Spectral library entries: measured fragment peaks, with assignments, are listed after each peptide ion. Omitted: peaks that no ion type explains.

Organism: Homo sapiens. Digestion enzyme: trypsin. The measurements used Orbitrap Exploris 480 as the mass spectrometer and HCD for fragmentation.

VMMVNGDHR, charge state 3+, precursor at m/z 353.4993
110.071 9 <immonium H>
112.087 4 <immonium R-NH3>
157.109 3 <y1-H2O>
175.118 33 <y1>
203.121 92 <a2>
231.117 13 <b2>
235.092 30 <int. MM-CO>
263.087 14 <int. MM>
291.124 5 <y5-NH3++>
294.166 5 <y2-H2O>
295.150 5 <y2-NH3>
299.637 6 <y5++>
312.177 100 <y2>
349.172 5 <y6++>
484.224 12 <y4>
580.257 5 <y5-H2O>
581.241 14 <y5-NH3>
598.267 58 <y5>
680.308 7 <y6-NH3>
697.334 43 <y6>
Probability: 99%